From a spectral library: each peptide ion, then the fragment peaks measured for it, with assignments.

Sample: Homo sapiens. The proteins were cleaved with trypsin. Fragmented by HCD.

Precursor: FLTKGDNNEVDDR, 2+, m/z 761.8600
110.0718 / 9%,
120.0812 / 45% "imm F",
129.1026 / 100%,
159.0765 / 8%,
159.0920 / 8%,
171.0764 / 12%,
175.1192 / 72% "y1",
212.1390 / 17% "TK-H2O internal",
230.1501 / 52% "TK internal",
233.1649 / 57% "a2",
258.1445 / 7%,
261.1597 / 37% "b2",
290.1460 / 75% "y2",
362.2090 / 11% "b3",
372.1782 / 8%,
405.1717 / 9% "y3",
504.2444 / 10% "y4",
530.3022 / 7% "b5-NH3",
581.2596 / 24% "y10++",
586.7935 / 15%,
622.7767 / 6% "y11-H2O++",
631.7839 / 28% "y11++",
633.2784 / 6% "y5",
673.3168 / 6%,
679.3534 / 22%,
701.3264 / 8%,
708.8337 / 53%,
743.3507 / 14%,
747.3234 / 8% "y6",
815.3749 / 9%,
861.3703 / 29% "y7",
872.3704 / 8%,
888.9184 / 14%,
976.3986 / 15% "y8",
977.3896 / 9%,
1016.3851 / 7% "y9-NH3",
1033.4167 / 98% "y9",
1161.5184 / 19% "y10",
1245.5316 / 6% "y11-NH3",
1262.5632 / 27% "y11"
Confidence: 99%